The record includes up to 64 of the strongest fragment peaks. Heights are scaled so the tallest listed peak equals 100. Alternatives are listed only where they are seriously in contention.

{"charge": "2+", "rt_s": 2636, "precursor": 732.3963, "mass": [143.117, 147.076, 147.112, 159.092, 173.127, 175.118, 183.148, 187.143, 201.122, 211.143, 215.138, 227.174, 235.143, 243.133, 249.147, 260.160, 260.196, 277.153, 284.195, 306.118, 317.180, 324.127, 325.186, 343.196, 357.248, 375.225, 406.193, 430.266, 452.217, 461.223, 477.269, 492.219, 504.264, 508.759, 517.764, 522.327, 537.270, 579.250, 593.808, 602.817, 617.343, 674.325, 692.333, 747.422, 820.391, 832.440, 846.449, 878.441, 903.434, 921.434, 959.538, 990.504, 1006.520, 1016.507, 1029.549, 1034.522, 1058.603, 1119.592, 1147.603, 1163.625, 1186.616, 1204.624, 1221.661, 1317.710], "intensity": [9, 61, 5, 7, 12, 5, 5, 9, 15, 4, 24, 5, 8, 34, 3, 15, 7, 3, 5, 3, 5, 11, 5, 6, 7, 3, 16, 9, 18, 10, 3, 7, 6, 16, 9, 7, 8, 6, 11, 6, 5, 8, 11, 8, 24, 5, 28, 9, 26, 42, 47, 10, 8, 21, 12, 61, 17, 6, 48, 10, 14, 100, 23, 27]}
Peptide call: LEYVLTQLEDLK
Assignment confidence: 0.90
PTMs: none | Elemental formula: C67H110N14O22 | Calculated mass: 1462.7919 Da | Intensity explained: 38% | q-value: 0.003 | Protein's organism: Arabidopsis thaliana | Residues whose order the peaks leave open: L1-E2, T6-Q7
Marked peaks: 1204.624 [b_10] | 959.538 [y_8] | 243.133 [b_2] | 846.449 [y_7] | 1317.710 [b_11] | 215.138 [a_2] | 1221.661 [y_10] | 1058.603 [y_9] | 406.193 [b_3] | 1186.616 [b_10-H2O] | 260.196 [y_2] | 602.817 [y_10-NH3(2+)] | 343.196 [int LTQ] | 504.264 [y_4] | 617.343 [y_5] | 325.186 [int LTQ-H2O] | 147.112 [y_1] | 477.269 [int YVLT] | 375.225 [y_3]

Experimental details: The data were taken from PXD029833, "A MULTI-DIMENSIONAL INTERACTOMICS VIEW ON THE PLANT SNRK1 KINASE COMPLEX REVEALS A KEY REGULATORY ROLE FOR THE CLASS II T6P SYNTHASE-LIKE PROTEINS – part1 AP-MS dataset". Biological source: Arabidopsis thaliana. Digest: trypsin.